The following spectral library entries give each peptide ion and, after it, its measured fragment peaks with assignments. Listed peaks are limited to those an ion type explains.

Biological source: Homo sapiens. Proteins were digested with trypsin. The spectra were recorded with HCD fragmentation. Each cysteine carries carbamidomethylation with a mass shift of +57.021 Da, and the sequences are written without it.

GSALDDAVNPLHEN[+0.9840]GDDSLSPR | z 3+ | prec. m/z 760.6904
110.072	9	Imm-H
157.135	15	int(AL-CO)
185.129	5	int(AL)
198.088	90	b3-H2O+
201.126	4	int(SL)
216.099	35	b3+
229.120	5	int(LD)
231.063	6	int(DD)
272.174	6	y2+
300.158	5	int(ALD)
301.190	24	a4+
302.100	16	int(DDA)
325.188	5	int(NPL)
329.186	5	b4+
344.146	4	int(LDD)
348.205	6	int(PLH)
359.205	7	y3+
401.168	6	int(DDAV)
426.201	4	b5-H2O+
559.325	39	y5+
612.262	4	b7-H2O+
614.263	36	y11++
670.812	7	y12++
674.350	15	y6+
719.336	88	y13++
755.022	7	precursor-NH3+++
767.843	4	y14-NH3++
776.359	44	y14++
825.892	34	y15++
846.399	25	y8+
861.414	32	y16++
918.933	41	y17++
961.429	44	y9+
967.930	22	y18-NH3++
976.443	100	y18++
1032.979	32	y19++
1072.449	5	y10-H2O+
1090.466	32	y10+
1227.536	34	y11+
1437.665	24	y13+
Chance of being right: 0.99